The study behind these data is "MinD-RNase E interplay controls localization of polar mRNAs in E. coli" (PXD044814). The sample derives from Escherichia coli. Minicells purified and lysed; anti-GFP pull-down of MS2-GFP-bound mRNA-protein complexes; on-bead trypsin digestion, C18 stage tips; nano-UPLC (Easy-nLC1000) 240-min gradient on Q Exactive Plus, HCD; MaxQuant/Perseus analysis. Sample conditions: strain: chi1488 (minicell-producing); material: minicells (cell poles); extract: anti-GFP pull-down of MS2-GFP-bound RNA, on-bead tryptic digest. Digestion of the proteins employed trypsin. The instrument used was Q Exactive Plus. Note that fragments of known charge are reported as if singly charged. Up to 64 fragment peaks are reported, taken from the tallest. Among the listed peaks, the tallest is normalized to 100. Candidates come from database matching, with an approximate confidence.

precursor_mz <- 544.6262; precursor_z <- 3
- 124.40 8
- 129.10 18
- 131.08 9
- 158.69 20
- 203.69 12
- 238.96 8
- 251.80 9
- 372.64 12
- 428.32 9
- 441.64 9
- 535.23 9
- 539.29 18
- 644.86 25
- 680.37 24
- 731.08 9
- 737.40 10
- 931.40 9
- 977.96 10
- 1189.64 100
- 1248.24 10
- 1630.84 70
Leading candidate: TGNAVILRGGKETC[+57.0215]R
Confidence in the match: fairly high
Not ruled out: none close
Modifications: carbamidomethylation on C14 | Chemical formula: C66H118N24O22S | Backbone bonds with an ion: 4 of 14 | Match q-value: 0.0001 | Protein match: Gamma-glutamyl phosphate reductase (proA, Q8X7N4) | Measured neutral mass: 1630.857 Da
Assignments:
1189.64: y10
644.86: y11++
680.37: y12++
539.29: b6-NH3
737.40: y13++
131.08: a2